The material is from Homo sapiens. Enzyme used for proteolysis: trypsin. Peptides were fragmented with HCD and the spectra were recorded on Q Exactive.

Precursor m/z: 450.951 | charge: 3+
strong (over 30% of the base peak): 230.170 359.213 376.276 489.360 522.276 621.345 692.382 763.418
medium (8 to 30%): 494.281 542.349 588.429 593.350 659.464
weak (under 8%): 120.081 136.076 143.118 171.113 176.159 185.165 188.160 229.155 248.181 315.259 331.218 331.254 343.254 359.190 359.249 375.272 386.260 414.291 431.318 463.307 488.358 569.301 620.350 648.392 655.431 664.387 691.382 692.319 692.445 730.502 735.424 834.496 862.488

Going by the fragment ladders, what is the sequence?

The precursor's neutral mass is 1349.831 Da, given m/z 450.951 and charge 3+.

For the y series, read from the C-terminus and start from water plus a proton (19.018):
y1 376.276: +357.258 = K(+229.16)
y2 489.360: +113.084 = L/I
y3 588.429: +99.069 = V
y4 659.464: +71.035 = A
y5 730.502: +71.038 = A
Interval from the last y ion to the full peptide (MH+): 620.34 = a gap, not read here

The b-ion series, read from the N-terminus, with a start of 1.007 (one proton):
b1 359.213: +358.206 = E with the terminal +229.16
b2 522.276: +163.063 = Y
b3 621.345: +99.069 = V
b4 692.382: +71.037 = A
b5 763.418: +71.036 = A
b6 862.488: +99.070 = V
(MH+ - H2O) less the final b ion: 470.34 = a gap consistent with K(+229.16) + L/I

Sequence matched: [TMT6plex]-EYVAAVLK[TMT6plex] (theoretical mass 1349.832 Da). The masses do not tell L from I, so that choice is not read from the ladders.

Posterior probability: 99%
Explained peaks: imm. Y 136.076, int. VA-CO 143.118, int. VA 171.113, whole tag 230.170, a1 331.218, b1 359.213, y1-NH3 359.249, y1 376.276, y2 489.360, a2 494.281, b2 522.276, y3 588.429, a3 593.350, b3 621.345, y4 659.464, a4 664.387, b4 692.382, y5 730.502, a5 735.424, b5 763.418, a6 834.496, b6 862.488